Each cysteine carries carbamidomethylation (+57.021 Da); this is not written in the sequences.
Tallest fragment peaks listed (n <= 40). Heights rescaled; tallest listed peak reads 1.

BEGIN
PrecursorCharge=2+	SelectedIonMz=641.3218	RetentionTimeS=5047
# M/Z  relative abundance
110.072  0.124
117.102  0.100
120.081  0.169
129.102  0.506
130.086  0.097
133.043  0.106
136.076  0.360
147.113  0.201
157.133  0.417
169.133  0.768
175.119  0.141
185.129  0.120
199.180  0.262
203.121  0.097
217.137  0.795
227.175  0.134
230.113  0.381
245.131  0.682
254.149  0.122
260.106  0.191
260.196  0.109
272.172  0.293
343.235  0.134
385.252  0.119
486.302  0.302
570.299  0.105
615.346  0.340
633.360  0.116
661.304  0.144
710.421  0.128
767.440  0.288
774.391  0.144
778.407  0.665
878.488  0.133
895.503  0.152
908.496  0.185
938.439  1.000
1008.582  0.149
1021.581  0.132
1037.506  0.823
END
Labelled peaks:
y1 +R 175.119
y2 +P 272.172
y3 +L 385.252
y4 +T 486.302
y5 +E 615.346
y6 +Y 778.407
y7 +C 938.439
y8 +V 1037.506
b2 +LM 245.131
a2 217.137
internal VC 260.106
immonium C(cam) 133.043
immonium Y 136.076
Best hit: LMVCYETLPR
Probability correct: 99%
Modifications: only the fixed ones
Calculated mass: 1280.6257 Da
Precursor error: +2.6 ppm
Explained intensity: 52%
Bonds covered: 8 of 9
Precursor neutral mass: 1280.629 Da

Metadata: Organism of origin: Homo sapiens. Ejaculated human spermatozoa proteins fractionated and trypsin-digested; shotgun LC-MS/MS on Q Exactive instruments, with targeted LC-SRM and immunohistochemistry validation. The sample was digested using trypsin. Fragmentation method: HCD.